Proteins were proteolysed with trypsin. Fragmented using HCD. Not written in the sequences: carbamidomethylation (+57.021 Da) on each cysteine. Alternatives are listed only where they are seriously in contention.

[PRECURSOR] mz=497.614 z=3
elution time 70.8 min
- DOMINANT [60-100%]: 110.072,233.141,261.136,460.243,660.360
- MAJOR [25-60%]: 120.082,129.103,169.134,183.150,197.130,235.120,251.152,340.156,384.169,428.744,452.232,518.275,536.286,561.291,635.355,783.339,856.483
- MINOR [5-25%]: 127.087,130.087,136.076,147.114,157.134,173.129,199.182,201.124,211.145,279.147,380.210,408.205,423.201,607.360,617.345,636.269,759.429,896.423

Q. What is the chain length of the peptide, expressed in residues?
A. 14 residues in total.

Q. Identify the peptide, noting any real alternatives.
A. HPSTLVPVVTPSEK (confidence 99%)

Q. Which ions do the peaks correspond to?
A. immonium H 110.072 | y1-H2O 129.103 | y1-NH3 130.087 | y1 147.114 | int VP-CO 169.134 | int VT-CO 173.129 | int VP 197.130 | int VT 201.124 | b2 235.120 | b4 423.201 | y8^2+ 428.744 | y4 460.243 | b5-H2O 518.275 | b5 536.286 | y5 561.291 | a6 607.360 | b6-H2O 617.345 | b6 635.355 | y6 660.360 | y7 759.429 | y8 856.483

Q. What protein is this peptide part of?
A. V-set and immunoglobulin domain-containing protein 10-like (VSIG10L, Q86VR7), residues 815 to 828.

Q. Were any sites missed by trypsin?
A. It has none.

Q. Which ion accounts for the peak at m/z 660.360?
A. The peak at m/z 660.360 is the ion y6, which here means the last 6 residues (VTPSEK), charge 1+.

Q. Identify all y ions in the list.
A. y1, y4, y5, y6, y7 and y8.